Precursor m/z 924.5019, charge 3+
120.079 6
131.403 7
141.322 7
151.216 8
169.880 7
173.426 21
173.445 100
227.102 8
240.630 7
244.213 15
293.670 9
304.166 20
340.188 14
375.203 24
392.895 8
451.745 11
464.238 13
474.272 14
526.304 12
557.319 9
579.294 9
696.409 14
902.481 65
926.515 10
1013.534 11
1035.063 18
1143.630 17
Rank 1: GFVAVTQPPFLAVATELQPELVTSEK - 0.90
Modified residues: none; Error: +1.6 ppm; Matched intensity: 48%; Protein: Nuclear pore complex protein Nup50 (Nup50l, Q3V2K7); Location: 204-229; Organism: Mus musculus; Neutral mass: 2770.484 Da; Residues whose order the peaks leave open: G1-V3, T6-Q7, P8-E16, L17-Q18, P19-V22, T23-K26
Peak annotations:
imm(F) 120.079
internal PE 227.102
b(3) 304.166
internal PEL 340.188
b(4) 375.203
y(8)(2+) 451.745
y(4) 464.238
b(5) 474.272
internal PPFLA 526.304
y(8) 902.481
y(19)(2+) 1035.063
y(10) 1143.630

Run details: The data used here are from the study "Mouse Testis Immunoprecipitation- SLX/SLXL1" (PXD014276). The biological source of the sample is Mus musculus. Testis lysate IP with SLX/SLXL1 antibody on protein A Dynabeads, on-bead trypsin digestion, C18 desalting, nano LC (C18 50 cm, 180 min gradient), Orbitrap Fusion, data-dependent CID. The sample: material: testis lysate; treatment: SLX/SLXL1 antibody immunoprecipitation. The peptides result from digestion with trypsin. Ion dissociation was performed by HCD.